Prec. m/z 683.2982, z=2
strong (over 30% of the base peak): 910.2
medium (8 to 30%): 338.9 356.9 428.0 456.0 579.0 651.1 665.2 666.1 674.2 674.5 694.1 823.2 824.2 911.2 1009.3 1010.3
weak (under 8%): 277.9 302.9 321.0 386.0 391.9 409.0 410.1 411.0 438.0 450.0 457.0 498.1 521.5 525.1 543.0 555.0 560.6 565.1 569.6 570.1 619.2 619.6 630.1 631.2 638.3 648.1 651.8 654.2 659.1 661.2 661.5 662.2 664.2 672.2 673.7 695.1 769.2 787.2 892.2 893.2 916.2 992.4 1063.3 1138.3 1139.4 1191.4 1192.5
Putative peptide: AGVEVSEDEM(ox)QR
Posterior probability: 99%
Modifications: oxidation on M10
Bond coverage: 10 of 11
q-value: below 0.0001
Residues whose order the peaks leave open: A1-G2
Fragment assignments: 302.9: y2, 450.0: y3, 579.0: y4, 694.1: y5, 823.2: y6, 910.2: y7, 1009.3: y8, 1138.3: y9, 569.6: y9²⁺, 619.2: y10²⁺, 356.9: b4, 456.0: b5, 543.0: b6, 672.2: b7, 787.2: b8, 916.2: b9, 1063.3: b10, 1191.4: b11, 892.2: y7-H2O, 893.2: y7-NH3, 338.9: b4-H2O, 438.0: b5-H2O, 525.1: b6-H2O, 654.2: b7-H2O, 769.2: b8-H2O, 428.0: a5, 674.2: precursor-H2O²⁺, 457.0: b5 13C, 695.1: y5 13C, 824.2: y6 13C, 911.2: y7 13C, 1010.3: y8 13C, 1139.4: y9 13C

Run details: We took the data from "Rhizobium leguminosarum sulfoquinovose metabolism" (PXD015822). The material is from Rhizobium cf. leguminosarum. The sample: material: whole cell lysate; treatment: sulfoquinovose. The peptides come from proteins digested with trypsin. Instrument: LTQ Orbitrap Elite (fragmentation by CID). Fragment m/z values are accurate only to about 0.5.